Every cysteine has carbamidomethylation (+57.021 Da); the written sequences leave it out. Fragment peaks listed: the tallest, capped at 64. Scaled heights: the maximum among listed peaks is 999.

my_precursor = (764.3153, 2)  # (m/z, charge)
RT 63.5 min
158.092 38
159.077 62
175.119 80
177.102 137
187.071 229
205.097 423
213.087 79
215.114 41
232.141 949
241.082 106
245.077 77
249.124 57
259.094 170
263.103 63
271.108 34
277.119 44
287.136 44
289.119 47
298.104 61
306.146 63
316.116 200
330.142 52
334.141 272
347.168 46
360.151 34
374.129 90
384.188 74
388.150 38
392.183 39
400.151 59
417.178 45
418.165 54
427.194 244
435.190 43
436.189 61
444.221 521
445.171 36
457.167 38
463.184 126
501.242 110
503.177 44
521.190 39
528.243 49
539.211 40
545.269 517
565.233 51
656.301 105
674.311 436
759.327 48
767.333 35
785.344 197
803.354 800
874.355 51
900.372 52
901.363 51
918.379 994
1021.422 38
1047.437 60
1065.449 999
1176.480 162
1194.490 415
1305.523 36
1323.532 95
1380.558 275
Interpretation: FGEEFDEETPDGR
Estimated confidence: confident
PTMs: none
Molecular formula: C65H90N16O27
Share of listed intensity explained: 90%
Cleavages seen: 12 of 12
Stretches of unproven order: none
Annotation: [(175.12, "y1"), (232.14, "y2"), (347.17, "y3"), (444.22, "y4"), (545.27, "y5"), (674.31, "y6"), (803.35, "y7"), (918.38, "y8"), (1065.45, "y9"), (1194.49, "y10"), (1323.53, "y11"), (1380.56, "y12"), (205.10, "b2"), (334.14, "b3"), (463.18, "b4"), (158.09, "y1-NH3"), (215.11, "y2-NH3"), (330.14, "y3-NH3"), (427.19, "y4-NH3"), (528.24, "y5-NH3"), (656.30, "y6-H2O"), (785.34, "y7-H2O"), (900.37, "y8-H2O"), (901.36, "y8-NH3"), (1047.44, "y9-H2O"), (1176.48, "y10-H2O"), (1305.52, "y11-H2O"), (445.17, "b4-H2O"), (177.10, "a2"), (306.15, "a3"), (435.19, "a4"), (159.08, "internal-GE-CO"), (187.07, "internal-GE"), (213.09, "internal-PD"), (241.08, "internal-EE-H2O"), (245.08, "internal-DE"), (249.12, "internal-EF-CO"), (259.09, "internal-EE"), (263.10, "internal-FD"), (277.12, "internal-EF"), (298.10, "internal-GEE-H2O"), (316.12, "internal-GEE"), (521.19, "internal-EEFD")]

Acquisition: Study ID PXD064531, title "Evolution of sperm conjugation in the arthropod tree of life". Sample conditions: organism: Cuerna striata; material: spermatostyles (pooled from several males); extract: SDS-PAGE gel slice, in-gel tryptic digest; fraction: gel slice 4. enzyme=trypsin. The instrument used was Orbitrap Fusion Lumos.